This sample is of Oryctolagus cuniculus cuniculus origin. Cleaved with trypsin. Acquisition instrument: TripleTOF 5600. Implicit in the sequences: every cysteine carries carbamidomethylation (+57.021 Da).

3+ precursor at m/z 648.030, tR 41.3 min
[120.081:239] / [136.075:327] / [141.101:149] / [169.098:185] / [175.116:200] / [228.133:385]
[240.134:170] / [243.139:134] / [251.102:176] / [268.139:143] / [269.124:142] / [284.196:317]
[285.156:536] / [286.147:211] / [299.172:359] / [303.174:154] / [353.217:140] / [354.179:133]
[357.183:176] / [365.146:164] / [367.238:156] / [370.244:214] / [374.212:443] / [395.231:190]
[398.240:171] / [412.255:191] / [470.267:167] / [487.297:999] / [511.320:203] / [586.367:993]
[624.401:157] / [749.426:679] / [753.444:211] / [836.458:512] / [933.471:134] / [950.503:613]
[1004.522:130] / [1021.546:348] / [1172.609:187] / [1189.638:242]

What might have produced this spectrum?
VQGLLIEPAANSYVLAQR (firm, 99%)

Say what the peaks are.
175.116: y1
303.174: y2
374.212: y3
487.297: y4
586.367: y5
749.426: y6
836.458: y7
950.503: y8
1021.546: y9
1189.638: y11
228.133: b2
285.156: b3
398.240: b4
511.320: b5
624.401: b6
753.444: b7
286.147: y2-NH3
357.183: y3-NH3
470.267: y4-NH3
933.471: y8-NH3
1004.522: y9-NH3
1172.609: y11-NH3
370.244: a4
141.101: int. PA-CO
169.098: int. PA
240.134: int. PAA
251.102: int. SY
284.196: int. GLL
299.172: int. QGL
365.146: int. NSY
412.255: int. QGLL
136.075: imm Y